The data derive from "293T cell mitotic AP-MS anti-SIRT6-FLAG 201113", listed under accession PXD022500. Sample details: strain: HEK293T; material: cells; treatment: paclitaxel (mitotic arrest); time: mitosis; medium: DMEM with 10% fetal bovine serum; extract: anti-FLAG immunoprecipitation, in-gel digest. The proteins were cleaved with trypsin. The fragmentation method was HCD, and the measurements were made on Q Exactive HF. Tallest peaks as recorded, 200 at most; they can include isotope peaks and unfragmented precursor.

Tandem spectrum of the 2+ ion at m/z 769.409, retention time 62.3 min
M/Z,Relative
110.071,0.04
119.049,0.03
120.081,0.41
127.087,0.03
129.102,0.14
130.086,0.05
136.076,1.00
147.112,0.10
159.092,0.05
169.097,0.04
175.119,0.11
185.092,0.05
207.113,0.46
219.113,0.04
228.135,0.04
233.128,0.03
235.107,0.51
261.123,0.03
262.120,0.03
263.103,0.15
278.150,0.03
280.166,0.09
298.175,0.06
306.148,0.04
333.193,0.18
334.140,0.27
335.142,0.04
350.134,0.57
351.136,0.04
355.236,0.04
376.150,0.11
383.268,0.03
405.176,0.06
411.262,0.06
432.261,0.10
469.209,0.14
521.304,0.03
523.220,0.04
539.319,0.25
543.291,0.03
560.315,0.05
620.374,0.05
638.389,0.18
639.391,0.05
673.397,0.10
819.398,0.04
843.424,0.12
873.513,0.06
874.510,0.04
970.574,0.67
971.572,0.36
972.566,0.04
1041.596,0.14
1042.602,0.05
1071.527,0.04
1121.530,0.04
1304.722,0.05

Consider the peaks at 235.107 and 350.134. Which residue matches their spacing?
Observed 115.027, residue mass 115.027, matched to aspartate (D).

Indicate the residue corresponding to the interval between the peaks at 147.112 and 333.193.
The gap comes to 186.081. The residue that fits is tryptophan (W), residue mass 186.079.

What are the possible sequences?
YADFAPSLLQVWK
ID confidence: very high

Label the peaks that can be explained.
147.112,y1
333.193,y2
432.261,y3
560.315,y4
673.397,y5
873.513,y7
970.574,y8
1041.596,y9
521.304,y9(2+)
235.107,b2
350.134,b3
129.102,y1-H2O
130.086,y1-NH3
543.291,y4-NH3
207.113,a2
169.097,int. AP
185.092,int. PS
219.113,int. FA
228.135,int. QV
263.103,int. DF
280.166,int. PSL-H2O
298.175,int. PSL
334.140,int. ADF
355.236,int. LLQ
405.176,int. ADFA
411.262,int. PSLL
539.319,int. PSLLQ
638.389,int. PSLLQV
120.081,Imm-F
136.076,Imm-Y
159.092,Imm-W
335.142,int. ADF+i
351.136,b3+i
639.391,int. PSLLQV+i
874.510,y7+i
971.572,y8+i
1042.602,y9+i

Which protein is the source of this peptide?
Regulator of nonsense transcripts 2 (UPF2, Q9HAU5), residues 233 to 245.

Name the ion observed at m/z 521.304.
The peak at m/z 521.304 comes from y9(2+), that is, the last 9 residues (APSLLQVWK), charge 2+.